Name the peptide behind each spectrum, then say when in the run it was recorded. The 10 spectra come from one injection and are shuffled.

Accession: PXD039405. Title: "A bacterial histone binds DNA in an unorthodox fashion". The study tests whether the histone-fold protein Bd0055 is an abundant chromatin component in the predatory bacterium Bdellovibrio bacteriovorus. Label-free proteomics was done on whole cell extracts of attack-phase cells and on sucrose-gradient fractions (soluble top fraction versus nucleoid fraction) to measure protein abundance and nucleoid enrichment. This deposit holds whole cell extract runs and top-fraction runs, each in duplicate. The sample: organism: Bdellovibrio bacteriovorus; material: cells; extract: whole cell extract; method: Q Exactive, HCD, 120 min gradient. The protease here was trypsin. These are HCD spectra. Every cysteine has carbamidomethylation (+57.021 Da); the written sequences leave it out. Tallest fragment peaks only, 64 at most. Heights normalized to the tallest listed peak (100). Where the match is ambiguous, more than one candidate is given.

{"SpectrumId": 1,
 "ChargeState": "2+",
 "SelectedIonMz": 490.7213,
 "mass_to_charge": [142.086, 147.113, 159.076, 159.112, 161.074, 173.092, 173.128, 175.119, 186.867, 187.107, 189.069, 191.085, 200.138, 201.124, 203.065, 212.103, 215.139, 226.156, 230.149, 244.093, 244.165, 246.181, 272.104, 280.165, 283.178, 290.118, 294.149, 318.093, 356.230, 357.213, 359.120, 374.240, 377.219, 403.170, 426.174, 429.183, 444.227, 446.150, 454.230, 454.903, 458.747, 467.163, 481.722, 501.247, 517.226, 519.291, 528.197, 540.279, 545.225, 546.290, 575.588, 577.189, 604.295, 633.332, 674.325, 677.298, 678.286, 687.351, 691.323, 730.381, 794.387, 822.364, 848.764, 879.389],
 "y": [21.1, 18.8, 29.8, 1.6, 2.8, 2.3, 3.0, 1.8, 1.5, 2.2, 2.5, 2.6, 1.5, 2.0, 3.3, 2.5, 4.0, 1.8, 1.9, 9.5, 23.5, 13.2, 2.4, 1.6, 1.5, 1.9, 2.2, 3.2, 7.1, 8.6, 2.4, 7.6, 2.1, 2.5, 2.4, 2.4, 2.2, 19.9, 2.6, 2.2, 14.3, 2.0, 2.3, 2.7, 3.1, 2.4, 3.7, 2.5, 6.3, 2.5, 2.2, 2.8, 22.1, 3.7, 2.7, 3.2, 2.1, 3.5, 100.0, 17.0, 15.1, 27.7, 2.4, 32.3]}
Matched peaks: 147.11 y1; 246.18 y2; 374.24 y3; 604.30 y5; 691.32 y6; 822.36 y7; 879.39 y8; 159.08 b2; 290.12 b3; 356.23 y3-18; 357.21 y3-17; 403.17 y7-17(2+); 272.10 b3-18; 481.72 parent-18(2+); 161.07 internal GM-28; 189.07 internal GM; 203.07 internal SD; 244.09 internal DQ; 318.09 internal SDD; 359.12 internal DDQ; 446.15 internal SDDQ
Possible sequences:
- TGMSDDQVK 0.99
Recorded at 38.0 min

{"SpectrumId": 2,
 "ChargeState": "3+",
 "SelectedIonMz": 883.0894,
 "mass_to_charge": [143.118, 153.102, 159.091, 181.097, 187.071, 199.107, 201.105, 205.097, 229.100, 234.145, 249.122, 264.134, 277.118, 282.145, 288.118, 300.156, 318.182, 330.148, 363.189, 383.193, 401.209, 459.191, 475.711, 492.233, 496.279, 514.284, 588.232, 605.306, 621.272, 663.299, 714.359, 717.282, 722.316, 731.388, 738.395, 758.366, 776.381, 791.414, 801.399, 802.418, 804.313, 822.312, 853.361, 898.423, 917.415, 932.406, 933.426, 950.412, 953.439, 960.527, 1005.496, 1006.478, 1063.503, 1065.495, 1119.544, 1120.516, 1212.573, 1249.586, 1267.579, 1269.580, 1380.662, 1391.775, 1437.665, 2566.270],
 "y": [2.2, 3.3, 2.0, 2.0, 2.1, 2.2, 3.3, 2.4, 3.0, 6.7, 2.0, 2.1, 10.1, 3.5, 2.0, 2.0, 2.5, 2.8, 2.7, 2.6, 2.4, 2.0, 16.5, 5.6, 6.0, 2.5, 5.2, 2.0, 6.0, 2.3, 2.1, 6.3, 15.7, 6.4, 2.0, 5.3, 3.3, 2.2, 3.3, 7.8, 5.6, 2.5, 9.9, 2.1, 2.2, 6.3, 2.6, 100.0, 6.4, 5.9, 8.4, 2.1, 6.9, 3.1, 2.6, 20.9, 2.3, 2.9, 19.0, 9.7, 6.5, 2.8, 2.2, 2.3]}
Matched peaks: 234.15 y2; 363.19 y3; 492.23 y4; 621.27 y5; 722.32 y6; 853.36 y7; 950.41 y8; 475.71 y8(2+); 1120.52 y10; 663.30 b6; 776.38 b7; 1063.50 b10; 1267.58 b12; 1380.66 b13; 932.41 y8-18; 758.37 b7-18; 1249.59 b12-18; 181.10 internal PT-18; 199.11 internal PT; 201.11 internal PM-28; 205.10 internal FG; 229.10 internal PM; 249.12 internal EF-28; 277.12 internal EF; 282.15 internal PTT-18; 288.12 internal SAE; 300.16 internal PTT; 318.18 internal FGI; 330.15 internal PMT; 459.19 internal PMTE; 514.28 internal PTTTI; 588.23 internal PMTEE
Possible sequences:
- FDPTTTISAEFGIFGIPMTEEESK 0.99
Recorded at 143.1 min

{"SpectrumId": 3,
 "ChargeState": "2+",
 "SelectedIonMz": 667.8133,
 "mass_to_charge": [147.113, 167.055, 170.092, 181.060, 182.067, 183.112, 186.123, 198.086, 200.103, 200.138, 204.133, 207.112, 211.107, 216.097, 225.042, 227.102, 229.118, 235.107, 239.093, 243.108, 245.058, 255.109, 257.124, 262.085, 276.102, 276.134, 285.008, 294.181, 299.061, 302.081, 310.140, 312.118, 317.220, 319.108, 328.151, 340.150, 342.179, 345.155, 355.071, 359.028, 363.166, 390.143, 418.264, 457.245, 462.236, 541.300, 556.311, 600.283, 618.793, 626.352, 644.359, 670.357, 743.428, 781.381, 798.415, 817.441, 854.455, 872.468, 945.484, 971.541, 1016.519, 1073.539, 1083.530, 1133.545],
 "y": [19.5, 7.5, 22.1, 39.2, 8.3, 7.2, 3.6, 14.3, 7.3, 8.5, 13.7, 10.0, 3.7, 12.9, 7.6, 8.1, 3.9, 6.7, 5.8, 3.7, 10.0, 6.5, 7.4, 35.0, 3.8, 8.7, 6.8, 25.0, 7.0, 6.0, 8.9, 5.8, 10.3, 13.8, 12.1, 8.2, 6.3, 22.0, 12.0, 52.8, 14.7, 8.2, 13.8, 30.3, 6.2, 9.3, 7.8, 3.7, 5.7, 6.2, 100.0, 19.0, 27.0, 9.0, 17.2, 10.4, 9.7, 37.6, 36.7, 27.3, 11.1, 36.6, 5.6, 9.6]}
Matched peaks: 147.11 y1; 294.18 y2; 457.25 y3; 556.31 y4; 670.36 y5; 798.42 y6; 945.48 y7; 1016.52 y8; 1073.54 y9; 262.09 b2; 319.11 b3; 390.14 b4; 781.38 y6-17; 198.09 b2-64; 245.06 b2-17; 255.11 b3-64; 302.08 b3-17; 276.10 internal M[Oxidation]GA; 276.13 internal GAF; 342.18 internal QNV
Possible sequences:
- NM[Oxidation]GAFQNVYFK 0.99
Recorded at 90.9 min

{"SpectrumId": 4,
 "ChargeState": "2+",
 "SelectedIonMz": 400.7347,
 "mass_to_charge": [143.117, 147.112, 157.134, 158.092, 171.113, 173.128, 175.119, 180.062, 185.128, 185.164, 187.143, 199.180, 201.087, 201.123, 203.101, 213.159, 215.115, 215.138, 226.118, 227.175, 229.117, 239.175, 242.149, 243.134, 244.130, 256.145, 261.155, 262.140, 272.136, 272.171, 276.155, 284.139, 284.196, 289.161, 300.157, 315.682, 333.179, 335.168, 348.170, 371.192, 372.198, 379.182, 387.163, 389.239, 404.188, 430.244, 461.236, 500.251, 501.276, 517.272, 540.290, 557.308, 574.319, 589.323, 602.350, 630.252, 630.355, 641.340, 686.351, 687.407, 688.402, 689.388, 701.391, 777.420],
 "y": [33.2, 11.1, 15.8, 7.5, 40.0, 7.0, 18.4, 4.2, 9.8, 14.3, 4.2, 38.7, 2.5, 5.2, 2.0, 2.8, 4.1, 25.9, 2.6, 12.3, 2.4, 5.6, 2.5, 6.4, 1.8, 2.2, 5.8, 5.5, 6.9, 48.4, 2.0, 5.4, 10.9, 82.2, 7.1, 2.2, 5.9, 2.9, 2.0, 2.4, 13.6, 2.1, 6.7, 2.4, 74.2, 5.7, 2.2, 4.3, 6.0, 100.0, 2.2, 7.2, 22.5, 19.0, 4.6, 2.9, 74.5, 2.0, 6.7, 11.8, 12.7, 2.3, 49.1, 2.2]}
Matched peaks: 175.12 y1; 289.16 y3; 404.19 y4; 517.27 y5; 630.36 y6; 315.68 y6(2+); 701.39 y7; 171.11 b2; 284.20 b3; 158.09 y1-17; 215.12 y2-17; 272.14 y3-17; 387.16 y4-17; 143.12 a2; 157.13 internal AI-28; 185.13 internal AI; 199.18 internal II-28; 201.12 internal ID-28; 227.18 internal II; 229.12 internal ID
Possible sequences:
- VAIIDGGR 0.99
Recorded at 58.3 min

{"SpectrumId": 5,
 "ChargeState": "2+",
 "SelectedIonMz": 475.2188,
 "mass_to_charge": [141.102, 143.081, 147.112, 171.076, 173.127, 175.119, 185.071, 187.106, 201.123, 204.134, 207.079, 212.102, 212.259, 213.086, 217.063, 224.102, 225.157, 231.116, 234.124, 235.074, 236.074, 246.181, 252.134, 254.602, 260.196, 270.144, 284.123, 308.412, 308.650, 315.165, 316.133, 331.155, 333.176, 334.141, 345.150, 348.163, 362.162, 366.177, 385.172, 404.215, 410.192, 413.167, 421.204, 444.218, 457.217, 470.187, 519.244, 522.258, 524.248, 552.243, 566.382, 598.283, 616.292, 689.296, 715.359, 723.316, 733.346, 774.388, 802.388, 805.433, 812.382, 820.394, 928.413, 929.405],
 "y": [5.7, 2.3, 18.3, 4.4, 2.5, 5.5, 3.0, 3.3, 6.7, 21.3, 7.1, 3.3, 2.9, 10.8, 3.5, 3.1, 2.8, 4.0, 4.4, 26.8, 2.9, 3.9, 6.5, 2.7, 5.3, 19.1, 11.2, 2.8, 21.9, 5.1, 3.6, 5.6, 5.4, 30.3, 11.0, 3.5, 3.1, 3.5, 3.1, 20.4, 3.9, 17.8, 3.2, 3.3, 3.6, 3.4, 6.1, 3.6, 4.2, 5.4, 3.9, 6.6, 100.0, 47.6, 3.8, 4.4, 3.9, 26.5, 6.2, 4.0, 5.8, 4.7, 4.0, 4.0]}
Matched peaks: 147.11 y1; 204.13 y2; 333.18 y3; 404.22 y4; 519.24 y5; 616.29 y6; 308.65 y6(2+); 715.36 y7; 802.39 y8; 235.07 b2; 334.14 b3; 187.11 y2-17; 315.17 y3-18; 598.28 y6-18; 171.08 b2-64; 217.06 b2-18; 270.14 b3-64; 316.13 b3-18; 207.08 a2; 213.09 internal PD; 284.12 internal PDA; 413.17 internal PDAE; 470.19 internal PDAEG
Possible sequences:
- M[Oxidation]SVPDAEGK 0.99
Recorded at 37.6 min

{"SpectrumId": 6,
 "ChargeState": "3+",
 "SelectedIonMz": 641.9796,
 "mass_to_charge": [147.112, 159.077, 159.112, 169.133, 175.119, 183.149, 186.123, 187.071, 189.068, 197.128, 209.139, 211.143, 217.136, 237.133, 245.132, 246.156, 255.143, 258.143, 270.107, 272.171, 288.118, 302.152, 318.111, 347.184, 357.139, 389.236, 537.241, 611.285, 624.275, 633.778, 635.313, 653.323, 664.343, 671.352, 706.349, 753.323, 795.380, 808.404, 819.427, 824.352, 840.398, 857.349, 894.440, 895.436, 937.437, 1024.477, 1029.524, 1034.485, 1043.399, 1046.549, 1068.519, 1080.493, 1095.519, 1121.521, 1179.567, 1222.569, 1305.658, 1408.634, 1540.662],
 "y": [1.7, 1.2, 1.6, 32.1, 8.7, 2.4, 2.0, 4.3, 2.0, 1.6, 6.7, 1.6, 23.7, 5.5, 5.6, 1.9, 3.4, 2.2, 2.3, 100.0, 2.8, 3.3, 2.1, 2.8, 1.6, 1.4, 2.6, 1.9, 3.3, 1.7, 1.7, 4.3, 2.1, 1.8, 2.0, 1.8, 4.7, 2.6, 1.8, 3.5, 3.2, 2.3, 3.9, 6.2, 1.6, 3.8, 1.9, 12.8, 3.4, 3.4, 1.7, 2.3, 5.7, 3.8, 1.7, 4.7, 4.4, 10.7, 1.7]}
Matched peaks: 175.12 y1; 272.17 y2; 671.35 y6; 808.40 y7; 895.44 y8; 1024.48 y9; 1095.52 y10; 1305.66 y12; 653.32 y12(2+); 840.40 y16(2+); 245.13 b2; 302.15 b3; 255.14 y2-17; 217.14 a2; 159.08 internal GE-28; 183.15 internal PI-28; 187.07 internal GE; 189.07 internal MG; 211.14 internal PI; 270.11 internal GET-18; 288.12 internal GET; 318.11 internal MGE; 635.31 internal PIAESH
Possible sequences:
- LMGETSPIAESHAVNDPR 0.99
Probable co-eluting peptide: HVQVAEMVIEK/2 at m/z 641.85, with 147.11 y1; 237.13 b2; 389.24 y3; 664.34 b6; 795.38 b7; 819.43 y7; 1046.55 y9
Recorded at 70.1 min

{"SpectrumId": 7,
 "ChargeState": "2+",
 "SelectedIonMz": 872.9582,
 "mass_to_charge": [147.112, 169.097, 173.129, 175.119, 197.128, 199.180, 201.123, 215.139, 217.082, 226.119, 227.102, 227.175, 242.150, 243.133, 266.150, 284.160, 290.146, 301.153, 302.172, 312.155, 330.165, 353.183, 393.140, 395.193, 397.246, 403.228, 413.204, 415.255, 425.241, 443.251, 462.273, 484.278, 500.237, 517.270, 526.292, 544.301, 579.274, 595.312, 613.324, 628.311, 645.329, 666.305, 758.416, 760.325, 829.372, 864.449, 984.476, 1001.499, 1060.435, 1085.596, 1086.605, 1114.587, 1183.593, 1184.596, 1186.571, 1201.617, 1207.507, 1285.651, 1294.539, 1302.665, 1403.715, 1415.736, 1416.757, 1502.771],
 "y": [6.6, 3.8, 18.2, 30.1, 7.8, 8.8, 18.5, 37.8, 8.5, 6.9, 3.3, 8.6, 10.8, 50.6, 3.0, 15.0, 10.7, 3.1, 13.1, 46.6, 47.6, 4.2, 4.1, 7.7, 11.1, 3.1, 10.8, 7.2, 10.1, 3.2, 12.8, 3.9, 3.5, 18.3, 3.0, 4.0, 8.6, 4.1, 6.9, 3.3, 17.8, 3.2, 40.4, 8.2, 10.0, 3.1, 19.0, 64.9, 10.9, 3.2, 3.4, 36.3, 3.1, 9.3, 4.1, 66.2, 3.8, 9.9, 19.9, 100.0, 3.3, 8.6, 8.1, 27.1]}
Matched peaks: 175.12 y1; 290.15 y2; 403.23 y3; 517.27 y4; 645.33 y5; 758.42 y6; 1001.50 y8; 1114.59 y9; 1201.62 y10; 1302.67 y11; 1415.74 y12; 1502.77 y13; 243.13 b2; 330.17 b3; 443.25 b4; 544.30 b5; 628.31 y5-17; 984.48 y8-17; 1183.59 y10-18; 1184.60 y10-17; 1285.65 y11-17; 312.16 b3-18; 425.24 b4-18; 526.29 b5-18; 613.32 b6-18; 215.14 a2; 302.17 a3; 415.26 a4; 864.45 parent-17(2+); 173.13 internal SI-28; 201.12 internal SI; 217.08 internal ES; 242.15 internal LQ
Possible sequences:
- LESITSLQDLQNLDR 0.99
Recorded at 123.2 min

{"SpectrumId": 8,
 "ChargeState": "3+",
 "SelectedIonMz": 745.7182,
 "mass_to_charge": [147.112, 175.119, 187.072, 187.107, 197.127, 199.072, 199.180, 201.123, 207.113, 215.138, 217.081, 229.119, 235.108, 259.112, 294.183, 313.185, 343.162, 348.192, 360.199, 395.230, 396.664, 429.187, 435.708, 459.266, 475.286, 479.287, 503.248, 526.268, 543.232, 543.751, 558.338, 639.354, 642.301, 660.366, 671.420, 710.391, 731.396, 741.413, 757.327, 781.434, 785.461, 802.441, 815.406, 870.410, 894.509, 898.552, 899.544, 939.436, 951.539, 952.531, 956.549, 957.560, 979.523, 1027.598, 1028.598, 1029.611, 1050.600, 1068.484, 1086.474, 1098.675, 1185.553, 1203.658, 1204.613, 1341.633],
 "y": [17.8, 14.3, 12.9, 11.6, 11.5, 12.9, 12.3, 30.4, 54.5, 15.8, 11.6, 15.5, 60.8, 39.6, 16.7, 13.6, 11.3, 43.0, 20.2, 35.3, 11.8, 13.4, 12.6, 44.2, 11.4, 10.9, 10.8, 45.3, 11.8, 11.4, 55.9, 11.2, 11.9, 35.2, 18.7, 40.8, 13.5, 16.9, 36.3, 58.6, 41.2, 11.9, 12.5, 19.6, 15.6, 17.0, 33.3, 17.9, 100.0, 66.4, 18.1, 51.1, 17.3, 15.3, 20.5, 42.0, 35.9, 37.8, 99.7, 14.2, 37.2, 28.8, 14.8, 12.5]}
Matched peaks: 147.11 y1; 294.18 y2; 395.23 y3; 526.27 y4; 639.35 y5; 710.39 y6; 781.43 y7; 894.51 y8; 951.54 y9; 1050.60 y10; 429.19 b3; 543.23 b4; 642.30 b5; 757.33 b6; 870.41 b7; 435.71 b7(2+); 1086.47 b9; 543.75 b9(2+); 1185.55 b10; 1341.63 b12; 731.40 y14-17(2+); 939.44 b8-18; 1068.48 b9-18; 199.07 internal SE-18; 201.12 internal LS; 217.08 internal SE; 229.12 internal DL; 313.19 internal GLAA
Possible sequences:
- YHQNVDLSEVVGLAALMTFK 0.99
Recorded at 137.6 min

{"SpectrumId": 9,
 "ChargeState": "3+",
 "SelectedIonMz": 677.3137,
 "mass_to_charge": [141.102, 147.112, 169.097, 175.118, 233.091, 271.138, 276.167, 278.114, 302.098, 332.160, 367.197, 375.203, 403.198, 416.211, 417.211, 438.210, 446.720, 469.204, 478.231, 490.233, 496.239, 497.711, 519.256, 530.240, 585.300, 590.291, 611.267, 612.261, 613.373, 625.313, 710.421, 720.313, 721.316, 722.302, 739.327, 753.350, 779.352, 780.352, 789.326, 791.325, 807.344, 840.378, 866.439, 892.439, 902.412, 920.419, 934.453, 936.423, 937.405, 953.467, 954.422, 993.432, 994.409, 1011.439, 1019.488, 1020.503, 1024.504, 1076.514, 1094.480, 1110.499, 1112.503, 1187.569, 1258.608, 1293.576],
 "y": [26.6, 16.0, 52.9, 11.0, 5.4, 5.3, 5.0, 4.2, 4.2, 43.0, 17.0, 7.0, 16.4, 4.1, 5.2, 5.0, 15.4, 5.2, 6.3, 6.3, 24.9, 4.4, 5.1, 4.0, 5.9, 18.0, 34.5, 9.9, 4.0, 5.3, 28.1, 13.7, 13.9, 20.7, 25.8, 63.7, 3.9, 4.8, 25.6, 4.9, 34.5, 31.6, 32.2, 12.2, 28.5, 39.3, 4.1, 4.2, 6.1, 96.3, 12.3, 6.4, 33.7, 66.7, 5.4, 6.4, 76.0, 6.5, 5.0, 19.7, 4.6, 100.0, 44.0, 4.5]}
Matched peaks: 147.11 y1; 367.20 y3; 496.24 y4; 611.27 y5; 739.33 y6; 840.38 y7; 954.42 y8; 1011.44 y9; 1110.50 y10; 278.11 b2; 720.31 b6; 807.34 b7; 920.42 b8; 1019.49 b9; 1076.51 b10; 478.23 y4-18; 721.32 y6-18; 722.30 y6-17; 937.41 y8-17; 469.20 y8-17(2+); 993.43 y9-18; 994.41 y9-17; 497.71 y9-17(2+); 1293.58 y12-17; 789.33 b7-18; 902.41 b8-18; 530.24 b10-17(2+); 779.35 a7; 271.14 internal VGN; 302.10 internal DEG
Possible sequences:
- YNGTHFSIVGNTQDEGYK 0.99
Recorded at 76.0 min

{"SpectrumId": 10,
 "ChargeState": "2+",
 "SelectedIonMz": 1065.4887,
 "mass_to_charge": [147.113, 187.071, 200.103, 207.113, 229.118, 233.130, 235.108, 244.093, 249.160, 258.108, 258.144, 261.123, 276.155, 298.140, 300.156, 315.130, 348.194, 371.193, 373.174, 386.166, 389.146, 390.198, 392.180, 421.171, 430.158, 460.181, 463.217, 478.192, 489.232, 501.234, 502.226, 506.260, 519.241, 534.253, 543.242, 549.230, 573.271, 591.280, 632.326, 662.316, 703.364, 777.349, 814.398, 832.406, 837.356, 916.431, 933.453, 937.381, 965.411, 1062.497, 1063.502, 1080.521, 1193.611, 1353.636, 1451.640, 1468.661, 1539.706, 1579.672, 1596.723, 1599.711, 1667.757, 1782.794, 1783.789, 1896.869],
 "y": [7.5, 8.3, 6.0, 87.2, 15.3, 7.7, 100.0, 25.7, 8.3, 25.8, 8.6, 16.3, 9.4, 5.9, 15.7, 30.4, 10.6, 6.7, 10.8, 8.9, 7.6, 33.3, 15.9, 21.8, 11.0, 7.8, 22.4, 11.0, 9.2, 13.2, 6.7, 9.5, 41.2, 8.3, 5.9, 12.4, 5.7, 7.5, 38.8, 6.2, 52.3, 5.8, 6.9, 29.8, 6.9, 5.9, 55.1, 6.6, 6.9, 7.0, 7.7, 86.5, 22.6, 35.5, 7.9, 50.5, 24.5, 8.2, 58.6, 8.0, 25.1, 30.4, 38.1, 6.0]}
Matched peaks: 147.11 y1; 276.16 y2; 390.20 y3; 519.24 y4; 632.33 y5; 703.36 y6; 832.41 y7; 933.45 y8; 1080.52 y9; 1193.61 y10; 1353.64 y11; 1468.66 y12; 1539.71 y13; 1596.72 y14; 1667.76 y15; 1782.79 y16; 235.11 b2; 348.19 b3; 463.22 b4; 534.25 b5; 591.28 b6; 662.32 b7; 777.35 b8; 937.38 b9; 258.14 y2-18; 373.17 y3-17; 501.23 y4-18; 814.40 y7-18; 916.43 y8-17; 1063.50 y9-17; 1451.64 y12-17; 573.27 b6-18; 207.11 a2; 506.26 a5; 187.07 internal DA; 200.10 internal AGA; 229.12 internal ID; 244.09 internal EN; 300.16 internal IDA; 315.13 internal DAGA; 392.18 internal YID; 1783.79 y16 isotope
Possible sequences:
- AYIDAGADCIFTEALENEK 0.99
Recorded at 129.1 min